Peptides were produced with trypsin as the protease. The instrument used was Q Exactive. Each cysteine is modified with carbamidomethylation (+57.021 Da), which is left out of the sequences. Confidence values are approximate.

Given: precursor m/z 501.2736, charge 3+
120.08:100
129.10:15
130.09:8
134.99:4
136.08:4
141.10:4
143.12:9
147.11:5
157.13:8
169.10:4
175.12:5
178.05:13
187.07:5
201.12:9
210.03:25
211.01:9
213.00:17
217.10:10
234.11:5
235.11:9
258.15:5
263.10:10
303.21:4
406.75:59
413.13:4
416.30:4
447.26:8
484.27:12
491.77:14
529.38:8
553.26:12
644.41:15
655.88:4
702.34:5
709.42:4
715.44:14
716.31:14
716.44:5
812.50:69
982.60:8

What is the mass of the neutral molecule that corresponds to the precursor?
Applying (m/z − 1.00728) × 3 yields 1500.799 Da.

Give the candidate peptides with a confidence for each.
FDQEGLPADLIKR
Estimated probability: 0.99
Close rivals: none

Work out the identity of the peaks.
175.12 y(1) +R
303.21 y(2) +K
416.30 y(3) +I
529.38 y(4) +L
644.41 y(5) +D
715.44 y(6) +A
812.50 y(7) +P
406.75 y(7)^2
982.60 y(9) +GL
263.10 b(2) +FD
235.11 a(2)
141.10 internal PA-CO
169.10 internal PA
187.07 internal EG
120.08 immonium F

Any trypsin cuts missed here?
The chain stayed uncut after K12, which makes 1.